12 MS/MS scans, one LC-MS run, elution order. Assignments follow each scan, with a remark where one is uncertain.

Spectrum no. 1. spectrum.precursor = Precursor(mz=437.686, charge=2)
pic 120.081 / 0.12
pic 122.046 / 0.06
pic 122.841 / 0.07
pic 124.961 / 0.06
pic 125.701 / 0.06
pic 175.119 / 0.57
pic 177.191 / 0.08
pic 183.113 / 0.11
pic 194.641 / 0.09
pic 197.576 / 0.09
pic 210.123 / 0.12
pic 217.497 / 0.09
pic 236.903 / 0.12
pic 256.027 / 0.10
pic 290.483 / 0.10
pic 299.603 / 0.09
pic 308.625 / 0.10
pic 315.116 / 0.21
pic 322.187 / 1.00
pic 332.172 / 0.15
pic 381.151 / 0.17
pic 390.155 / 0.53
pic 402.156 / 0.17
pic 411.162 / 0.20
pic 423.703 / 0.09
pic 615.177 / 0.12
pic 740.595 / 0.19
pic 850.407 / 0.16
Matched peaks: no ion series assigned
Ranking: none found

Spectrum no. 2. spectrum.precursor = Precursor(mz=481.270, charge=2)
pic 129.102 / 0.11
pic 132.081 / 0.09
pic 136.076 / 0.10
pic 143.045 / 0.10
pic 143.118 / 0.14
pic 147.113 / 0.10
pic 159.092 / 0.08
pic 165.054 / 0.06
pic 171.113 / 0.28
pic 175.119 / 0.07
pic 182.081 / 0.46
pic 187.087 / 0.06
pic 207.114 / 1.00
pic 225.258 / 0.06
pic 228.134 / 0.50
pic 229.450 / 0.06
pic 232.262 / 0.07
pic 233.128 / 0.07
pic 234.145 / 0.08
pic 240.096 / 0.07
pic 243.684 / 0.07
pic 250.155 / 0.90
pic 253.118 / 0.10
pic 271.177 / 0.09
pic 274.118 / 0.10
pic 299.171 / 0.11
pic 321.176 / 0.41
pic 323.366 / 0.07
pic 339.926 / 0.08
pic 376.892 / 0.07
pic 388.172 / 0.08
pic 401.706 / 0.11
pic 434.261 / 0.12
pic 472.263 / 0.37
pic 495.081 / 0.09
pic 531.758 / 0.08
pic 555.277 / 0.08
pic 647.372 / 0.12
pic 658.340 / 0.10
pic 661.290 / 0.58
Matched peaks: 129.102 -> y1-H2O, 147.113 -> y1, 234.145 -> y2, 321.176 -> y3, 434.261 -> y4, 472.263 -> precursor-H2O++, 647.372 -> y6
Ranking:
#1 QSVNVLSSK | 85%
Modifications: none
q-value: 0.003
Source protein: DUF262 domain-containing protein (THSYN_18560, A0A2K8UH17)
Residues: 246-254

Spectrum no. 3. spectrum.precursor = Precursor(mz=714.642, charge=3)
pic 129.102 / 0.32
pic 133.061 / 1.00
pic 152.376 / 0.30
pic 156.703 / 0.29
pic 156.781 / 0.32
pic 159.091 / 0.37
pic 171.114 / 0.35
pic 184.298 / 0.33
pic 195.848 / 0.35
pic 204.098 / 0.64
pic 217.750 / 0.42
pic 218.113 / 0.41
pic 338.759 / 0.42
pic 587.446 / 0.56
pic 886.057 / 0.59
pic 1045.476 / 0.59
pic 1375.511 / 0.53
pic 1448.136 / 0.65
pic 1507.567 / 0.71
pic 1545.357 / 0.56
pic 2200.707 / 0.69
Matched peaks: no ion series assigned
Ranking: no peptide assigned

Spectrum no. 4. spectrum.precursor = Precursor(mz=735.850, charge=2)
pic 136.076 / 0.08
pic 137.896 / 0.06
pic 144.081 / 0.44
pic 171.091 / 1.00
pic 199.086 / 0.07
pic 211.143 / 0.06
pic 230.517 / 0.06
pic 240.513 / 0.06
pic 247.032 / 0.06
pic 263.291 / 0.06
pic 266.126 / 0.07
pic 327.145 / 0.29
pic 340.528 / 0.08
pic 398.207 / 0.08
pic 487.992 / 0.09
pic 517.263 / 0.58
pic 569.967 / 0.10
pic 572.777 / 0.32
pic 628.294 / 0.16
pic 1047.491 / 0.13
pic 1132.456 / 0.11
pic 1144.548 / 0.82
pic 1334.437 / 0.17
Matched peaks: no ion series assigned
Ranking: not identified

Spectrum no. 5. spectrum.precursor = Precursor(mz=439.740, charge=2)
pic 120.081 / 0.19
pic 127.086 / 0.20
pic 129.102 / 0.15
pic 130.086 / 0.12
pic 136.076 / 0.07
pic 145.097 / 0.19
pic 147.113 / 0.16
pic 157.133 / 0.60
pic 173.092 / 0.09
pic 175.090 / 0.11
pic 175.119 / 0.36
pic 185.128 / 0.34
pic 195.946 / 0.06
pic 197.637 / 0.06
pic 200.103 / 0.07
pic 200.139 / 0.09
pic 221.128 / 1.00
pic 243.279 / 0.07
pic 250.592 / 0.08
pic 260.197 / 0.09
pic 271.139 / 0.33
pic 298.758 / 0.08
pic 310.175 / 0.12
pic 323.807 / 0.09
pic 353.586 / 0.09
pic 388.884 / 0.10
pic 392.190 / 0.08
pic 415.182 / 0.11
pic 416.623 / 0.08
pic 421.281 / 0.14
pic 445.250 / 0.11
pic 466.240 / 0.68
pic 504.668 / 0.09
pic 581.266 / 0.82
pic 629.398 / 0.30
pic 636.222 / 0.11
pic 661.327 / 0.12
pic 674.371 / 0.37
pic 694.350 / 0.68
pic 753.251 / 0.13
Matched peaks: 136.076 -> imm. Y, 157.133 -> a2, 175.119 -> y1, 185.128 -> b2, 392.190 -> y3-NH3, 466.240 -> y4, 581.266 -> y5, 694.350 -> y6
Ranking:
#1 ALIDGYAR | 80%

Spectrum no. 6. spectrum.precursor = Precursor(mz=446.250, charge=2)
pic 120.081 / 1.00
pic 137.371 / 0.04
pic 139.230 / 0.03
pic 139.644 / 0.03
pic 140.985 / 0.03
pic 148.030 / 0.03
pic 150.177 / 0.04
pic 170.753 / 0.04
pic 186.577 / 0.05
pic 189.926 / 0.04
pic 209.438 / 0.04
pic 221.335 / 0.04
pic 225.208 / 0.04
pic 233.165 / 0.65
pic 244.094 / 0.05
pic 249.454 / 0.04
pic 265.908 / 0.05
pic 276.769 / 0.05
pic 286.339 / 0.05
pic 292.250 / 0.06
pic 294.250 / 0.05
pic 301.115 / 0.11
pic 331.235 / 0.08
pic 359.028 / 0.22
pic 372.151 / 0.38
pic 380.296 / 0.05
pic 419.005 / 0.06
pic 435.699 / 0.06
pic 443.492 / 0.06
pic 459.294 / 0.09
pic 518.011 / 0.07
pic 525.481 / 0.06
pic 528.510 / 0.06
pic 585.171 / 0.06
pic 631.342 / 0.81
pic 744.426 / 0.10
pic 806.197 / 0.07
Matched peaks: 120.081 -> imm. F, 233.165 -> a2, 244.094 -> int(DQ), 301.115 -> int(GDQ), 331.235 -> y3, 372.151 -> int(GDQA), 459.294 -> y4, 631.342 -> y6, 744.426 -> y7
Ranking:
#1 FLGDQAIK | 55%

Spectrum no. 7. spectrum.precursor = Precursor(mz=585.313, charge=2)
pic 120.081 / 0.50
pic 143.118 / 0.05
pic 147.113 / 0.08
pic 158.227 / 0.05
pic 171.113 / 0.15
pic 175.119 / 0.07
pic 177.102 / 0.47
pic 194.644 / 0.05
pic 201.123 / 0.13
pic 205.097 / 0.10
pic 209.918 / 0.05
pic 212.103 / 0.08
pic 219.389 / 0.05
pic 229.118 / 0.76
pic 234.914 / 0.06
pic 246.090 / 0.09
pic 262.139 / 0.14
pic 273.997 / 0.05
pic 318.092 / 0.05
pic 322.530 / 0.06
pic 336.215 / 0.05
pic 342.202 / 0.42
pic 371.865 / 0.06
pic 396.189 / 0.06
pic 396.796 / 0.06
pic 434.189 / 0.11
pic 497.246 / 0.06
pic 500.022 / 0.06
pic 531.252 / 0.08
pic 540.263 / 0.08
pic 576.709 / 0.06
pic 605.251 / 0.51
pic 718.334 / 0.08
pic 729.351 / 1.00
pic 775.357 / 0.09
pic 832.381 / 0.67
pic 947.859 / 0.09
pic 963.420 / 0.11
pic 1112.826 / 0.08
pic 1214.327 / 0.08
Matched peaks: 175.119 -> y1, 201.123 -> a2, 229.118 -> b2, 342.202 -> b3, 531.252 -> y5, 729.351 -> y7
Ranking:
#1 VELVPTPSGDR | 75%
Probable second peptide in the scan: GFMGGLGGGGDDK (2+), giving 147.113 -> y1, 205.097 -> b2, 262.139 -> y2, 434.189 -> y4, 605.251 -> y7, 718.334 -> y8, 775.357 -> y9, 832.381 -> y10, 963.420 -> y11

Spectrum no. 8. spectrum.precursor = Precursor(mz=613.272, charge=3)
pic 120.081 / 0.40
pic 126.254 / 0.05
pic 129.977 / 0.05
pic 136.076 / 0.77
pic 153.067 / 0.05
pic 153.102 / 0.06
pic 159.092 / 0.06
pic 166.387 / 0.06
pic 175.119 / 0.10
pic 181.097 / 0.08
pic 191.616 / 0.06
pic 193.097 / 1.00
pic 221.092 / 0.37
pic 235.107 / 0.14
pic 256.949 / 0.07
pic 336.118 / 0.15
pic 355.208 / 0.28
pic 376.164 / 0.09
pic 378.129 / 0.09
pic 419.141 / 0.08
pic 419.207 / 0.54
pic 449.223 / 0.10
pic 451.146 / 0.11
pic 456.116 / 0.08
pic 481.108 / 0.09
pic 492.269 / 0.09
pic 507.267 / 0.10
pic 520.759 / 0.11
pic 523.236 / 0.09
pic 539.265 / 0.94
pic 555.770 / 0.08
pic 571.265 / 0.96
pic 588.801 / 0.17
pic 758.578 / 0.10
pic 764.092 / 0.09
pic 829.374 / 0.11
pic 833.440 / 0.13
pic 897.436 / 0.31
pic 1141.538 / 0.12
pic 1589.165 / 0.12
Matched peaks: no ion series assigned
Ranking: unidentified

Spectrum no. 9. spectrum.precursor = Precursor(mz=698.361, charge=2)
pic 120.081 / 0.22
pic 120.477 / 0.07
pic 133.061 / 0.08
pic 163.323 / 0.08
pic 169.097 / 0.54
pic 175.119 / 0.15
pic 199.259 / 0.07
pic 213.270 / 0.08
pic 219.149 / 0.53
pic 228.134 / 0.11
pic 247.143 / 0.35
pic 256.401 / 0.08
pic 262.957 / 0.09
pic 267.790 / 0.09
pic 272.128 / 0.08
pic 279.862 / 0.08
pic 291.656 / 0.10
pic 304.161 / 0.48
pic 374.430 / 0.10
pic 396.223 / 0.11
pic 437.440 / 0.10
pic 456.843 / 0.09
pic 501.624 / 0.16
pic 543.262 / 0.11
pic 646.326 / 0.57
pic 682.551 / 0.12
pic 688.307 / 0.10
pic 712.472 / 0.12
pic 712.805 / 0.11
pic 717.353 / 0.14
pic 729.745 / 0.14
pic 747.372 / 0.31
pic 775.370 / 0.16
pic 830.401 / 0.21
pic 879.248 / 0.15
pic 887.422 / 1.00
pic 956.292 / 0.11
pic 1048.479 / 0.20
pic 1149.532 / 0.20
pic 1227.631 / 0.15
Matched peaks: no ion series assigned
Ranking: unassigned

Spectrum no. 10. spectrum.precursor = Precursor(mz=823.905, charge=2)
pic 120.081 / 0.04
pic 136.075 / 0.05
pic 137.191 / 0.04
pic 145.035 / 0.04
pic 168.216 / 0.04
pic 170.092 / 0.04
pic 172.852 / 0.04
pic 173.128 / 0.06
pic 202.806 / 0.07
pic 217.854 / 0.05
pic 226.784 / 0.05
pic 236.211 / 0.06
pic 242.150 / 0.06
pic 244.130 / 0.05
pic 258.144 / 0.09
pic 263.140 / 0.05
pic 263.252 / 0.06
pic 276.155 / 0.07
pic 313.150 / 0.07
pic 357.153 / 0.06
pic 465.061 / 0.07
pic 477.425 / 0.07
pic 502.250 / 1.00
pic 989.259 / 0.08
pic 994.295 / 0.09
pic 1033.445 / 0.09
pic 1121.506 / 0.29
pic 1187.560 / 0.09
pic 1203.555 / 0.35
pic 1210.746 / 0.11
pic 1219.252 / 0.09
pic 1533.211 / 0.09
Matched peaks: no ion series assigned
Ranking: unassigned

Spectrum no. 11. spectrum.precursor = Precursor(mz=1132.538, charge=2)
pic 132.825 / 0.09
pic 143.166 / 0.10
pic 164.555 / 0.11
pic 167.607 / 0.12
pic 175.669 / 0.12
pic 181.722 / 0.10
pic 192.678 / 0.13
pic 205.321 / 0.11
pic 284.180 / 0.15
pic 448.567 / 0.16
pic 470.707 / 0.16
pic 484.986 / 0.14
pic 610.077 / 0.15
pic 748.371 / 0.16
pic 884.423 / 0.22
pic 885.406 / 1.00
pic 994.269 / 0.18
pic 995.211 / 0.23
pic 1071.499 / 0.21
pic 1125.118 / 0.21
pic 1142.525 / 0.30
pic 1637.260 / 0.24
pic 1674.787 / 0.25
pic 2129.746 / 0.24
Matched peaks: no ion series assigned
Ranking: not identified

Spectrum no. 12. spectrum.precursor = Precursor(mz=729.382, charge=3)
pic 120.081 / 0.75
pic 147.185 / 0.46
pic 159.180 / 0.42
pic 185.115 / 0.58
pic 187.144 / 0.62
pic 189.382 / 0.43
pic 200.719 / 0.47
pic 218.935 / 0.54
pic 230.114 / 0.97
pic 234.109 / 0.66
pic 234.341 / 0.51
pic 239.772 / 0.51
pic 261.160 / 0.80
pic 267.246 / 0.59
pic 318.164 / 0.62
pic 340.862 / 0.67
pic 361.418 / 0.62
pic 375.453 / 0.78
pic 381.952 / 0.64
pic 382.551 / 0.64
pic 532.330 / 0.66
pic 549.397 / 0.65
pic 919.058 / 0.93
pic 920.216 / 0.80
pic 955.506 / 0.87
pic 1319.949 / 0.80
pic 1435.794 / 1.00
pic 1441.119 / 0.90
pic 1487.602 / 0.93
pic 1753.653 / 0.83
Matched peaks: no ion series assigned
Ranking: unassigned

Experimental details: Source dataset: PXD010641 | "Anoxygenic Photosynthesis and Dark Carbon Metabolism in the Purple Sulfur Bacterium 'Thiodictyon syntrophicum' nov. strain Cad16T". Sample organism: Candidatus Thiodictyon syntrophicum str. Cad16. The sample: strain: Cad16T; genome: GCA_002813775.1; material: cells from in situ dialysis bag culture; medium: autotrophic Pfennig's medium II; setting: Lake Cadagno chemocline, in situ. Protease: trypsin. Fragmentation: HCD; instrument: Q Exactive.